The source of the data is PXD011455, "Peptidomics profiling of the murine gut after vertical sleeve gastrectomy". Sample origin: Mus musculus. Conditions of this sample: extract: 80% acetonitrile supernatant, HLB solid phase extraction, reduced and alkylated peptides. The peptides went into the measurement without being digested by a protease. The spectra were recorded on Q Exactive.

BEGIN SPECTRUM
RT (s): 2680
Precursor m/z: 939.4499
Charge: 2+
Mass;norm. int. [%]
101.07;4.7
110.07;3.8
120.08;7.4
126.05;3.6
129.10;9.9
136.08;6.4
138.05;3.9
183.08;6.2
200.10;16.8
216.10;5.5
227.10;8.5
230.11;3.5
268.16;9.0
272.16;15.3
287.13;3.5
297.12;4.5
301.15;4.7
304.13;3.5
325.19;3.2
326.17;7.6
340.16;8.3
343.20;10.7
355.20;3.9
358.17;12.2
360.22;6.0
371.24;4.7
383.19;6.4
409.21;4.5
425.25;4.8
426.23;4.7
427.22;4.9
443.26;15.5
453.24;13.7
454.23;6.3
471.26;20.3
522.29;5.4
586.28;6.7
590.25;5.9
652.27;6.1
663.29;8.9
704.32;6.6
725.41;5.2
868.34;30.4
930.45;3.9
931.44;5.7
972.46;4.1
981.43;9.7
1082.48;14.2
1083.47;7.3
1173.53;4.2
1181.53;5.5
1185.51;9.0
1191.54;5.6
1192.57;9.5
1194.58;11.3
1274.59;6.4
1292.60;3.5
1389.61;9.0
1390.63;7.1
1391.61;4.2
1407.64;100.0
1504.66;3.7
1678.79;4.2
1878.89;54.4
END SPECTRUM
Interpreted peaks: 868.34 y8, 981.43 y9, 1082.48 y10, 1181.53 y11, 1407.64 y13, 704.32 y13^2, 1678.79 y16, 200.10 b2, 301.15 b3, 358.17 b4, 471.26 b5, 1389.61 y13-H2O, 183.08 b2-NH3, 340.16 b4-H2O, 453.24 b5-H2O, 454.23 b5-NH3, 443.26 a5, 930.45 parent-H2O^2, 216.10 int. NT, 227.10 int. PE, 230.11 int. QT, 268.16 int. GLP, 272.16 int. TGL, 287.13 int. QTG, 326.17 int. PEV, 427.22 int. PEVT, 101.07 Imm-Q
Candidates, best first:
* AQTGLPEVTIGKC(+57.02)SSNTD - 90%
Modified residues: carbamidomethylation on C13
Elemental formula: C76H128N22O31S
Calculated mass: 1876.8837 Da
Precursor error: +0.8 ppm
Share of listed intensity explained: 57%
Bonds covered: 8 of 17
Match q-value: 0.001
Protein: BPI fold-containing family A member 2 (Bpifa2, P07743)
Residues: 149-166
Precursor neutral mass: 1876.885 Da